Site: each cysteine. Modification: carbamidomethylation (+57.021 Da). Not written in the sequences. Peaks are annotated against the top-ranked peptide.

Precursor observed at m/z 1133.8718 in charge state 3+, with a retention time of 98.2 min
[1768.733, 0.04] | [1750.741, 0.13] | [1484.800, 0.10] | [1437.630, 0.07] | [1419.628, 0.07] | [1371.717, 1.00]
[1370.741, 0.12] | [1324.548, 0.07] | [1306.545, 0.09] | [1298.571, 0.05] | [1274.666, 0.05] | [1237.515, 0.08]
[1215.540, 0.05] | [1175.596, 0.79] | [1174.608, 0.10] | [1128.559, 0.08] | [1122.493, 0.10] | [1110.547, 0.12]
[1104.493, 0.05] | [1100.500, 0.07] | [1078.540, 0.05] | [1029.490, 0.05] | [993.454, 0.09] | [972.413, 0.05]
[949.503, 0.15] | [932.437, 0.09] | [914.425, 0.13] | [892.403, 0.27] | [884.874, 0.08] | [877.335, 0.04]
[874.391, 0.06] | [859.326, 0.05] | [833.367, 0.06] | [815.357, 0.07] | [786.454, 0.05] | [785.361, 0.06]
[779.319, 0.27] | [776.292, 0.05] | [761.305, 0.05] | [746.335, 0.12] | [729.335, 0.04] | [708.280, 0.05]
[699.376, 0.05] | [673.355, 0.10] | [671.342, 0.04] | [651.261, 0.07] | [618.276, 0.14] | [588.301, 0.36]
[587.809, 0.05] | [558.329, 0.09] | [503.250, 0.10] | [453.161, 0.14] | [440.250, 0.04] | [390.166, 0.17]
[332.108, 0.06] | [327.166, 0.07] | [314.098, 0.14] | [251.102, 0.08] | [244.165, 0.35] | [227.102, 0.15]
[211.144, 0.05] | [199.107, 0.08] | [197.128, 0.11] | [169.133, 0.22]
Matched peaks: 244.165 y_2; 558.329 y_5; 673.355 y_6; 949.503 y_8; 1078.540 y_9; 1175.596 y_10; 588.301 y_10 2+; 1274.666 y_11; 1371.717 y_12; 1484.800 y_13; 251.102 b_2; 453.161 b_4; 651.261 b_6; 708.280 b_7; 779.319 b_8; 892.403 b_9; 993.454 b_10; 1122.493 b_11; 1237.515 b_12; 1324.548 b_13; 1437.630 b_14; 1768.733 b_17; 761.305 b_8-H2O; 874.391 b_9-H2O; 1104.493 b_11-H2O; 1306.545 b_13-H2O; 1419.628 b_14-H2O; 1750.741 b_17-H2O; 169.133 int PV-CO; 197.128 int PV; 199.107 int PT; 211.144 int LP; 227.102 int PE; 314.098 int EDS-H2O; 327.166 int PTGA; 332.108 int EDS; 390.166 int PEY; 440.250 int PTGAL; 503.250 int PEYI; 618.276 int PEYIN[Deamidated]; 746.335 int PEYIN[Deamidated]Q
Potential peptides:
- YSSDPTGALTEDSIDDTFLPVPEYIN[Deamidated]QSVPK 0.95
- YSSDPTGALTEDSIDDTFLPVPEYINQ[Deamidated]SVPK 0.05
Too few site-determining ions to place the modification firmly.
PTMs: deamidation on N26
Precursor mass error: +0.2 ppm
Matched intensity: 80%
Protein: Epidermal growth factor receptor (EGFR, P00533)
Protein's organism: Homo sapiens
Observed mass: 3398.594 Da

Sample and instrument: The sample was obtained from Homo sapiens. The sample: material: cells; genotype: wild type EGFR; extract: EGFR immunoprecipitate; method: AP-MS, Q Exactive. Enzyme used for proteolysis: trypsin. Fragmentation technique: HCD.